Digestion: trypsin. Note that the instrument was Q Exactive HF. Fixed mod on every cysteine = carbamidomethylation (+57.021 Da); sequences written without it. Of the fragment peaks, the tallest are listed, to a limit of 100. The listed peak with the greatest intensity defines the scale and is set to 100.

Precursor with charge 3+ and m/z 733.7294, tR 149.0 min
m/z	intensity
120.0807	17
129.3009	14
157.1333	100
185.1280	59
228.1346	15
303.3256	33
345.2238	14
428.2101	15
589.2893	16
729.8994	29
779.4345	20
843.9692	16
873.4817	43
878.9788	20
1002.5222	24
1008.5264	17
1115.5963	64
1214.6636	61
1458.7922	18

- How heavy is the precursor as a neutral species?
  Subtract 1.00728 from the m/z and multiply the result by 3: 2198.166 Da.

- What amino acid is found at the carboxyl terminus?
  R, arginine.

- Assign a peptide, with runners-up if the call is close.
  AIEEAGAVMLVIEGVKEDVAR (high)

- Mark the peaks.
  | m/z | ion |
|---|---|
| 157.13 | a2 |
| 185.13 | b2 |
| 228.13 | internal-GAV |
| 345.22 | y3 |
| 589.29 | y5 |
| 729.90 | y13^2+ |
| 779.43 | y14^2+ |
| 873.48 | y8 |
| 878.98 | y17^2+ |
| 1002.52 | y9 |
| 1115.60 | y10 |
| 1214.66 | y11 |
| 1458.79 | y13 |

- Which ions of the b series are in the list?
  b2.